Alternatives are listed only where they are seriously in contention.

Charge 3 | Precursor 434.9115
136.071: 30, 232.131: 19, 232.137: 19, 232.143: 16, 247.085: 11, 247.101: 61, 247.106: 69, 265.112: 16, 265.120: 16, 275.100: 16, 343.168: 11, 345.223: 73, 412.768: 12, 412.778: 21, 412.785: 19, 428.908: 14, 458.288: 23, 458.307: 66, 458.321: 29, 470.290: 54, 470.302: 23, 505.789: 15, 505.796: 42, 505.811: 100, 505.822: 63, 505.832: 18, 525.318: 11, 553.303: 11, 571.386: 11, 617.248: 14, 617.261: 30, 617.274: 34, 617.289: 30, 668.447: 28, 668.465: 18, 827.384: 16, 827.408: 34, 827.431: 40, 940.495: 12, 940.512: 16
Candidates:
1. EYADRPLLLGR	0.99
Chemical formula: C58H95N17O17; Monoisotopic mass: 1301.7092 Da; Mass error: +2.7 ppm; Protein match: peptidylprolyl isomerase (CHLRE_03g189800v5, A8IRU6); Location: 208-218; Protein's organism: Chlamydomonas reinhardtii
Fragment assignments: y2 232.143, a2 265.120, b2-H2O 275.100, y3 345.223, y7++ 412.778, prec-H2O+++ 428.908, y4 458.307, y8++ 470.290, y9++ 505.811, y5 571.386, b5-H2O 617.274, y6 668.447, b7-H2O 827.408, b8-H2O 940.495

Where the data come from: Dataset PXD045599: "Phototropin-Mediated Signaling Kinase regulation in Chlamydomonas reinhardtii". Sample: Chlamydomonas reinhardtii. The digestion used trypsin. MS used: TripleTOF 5600.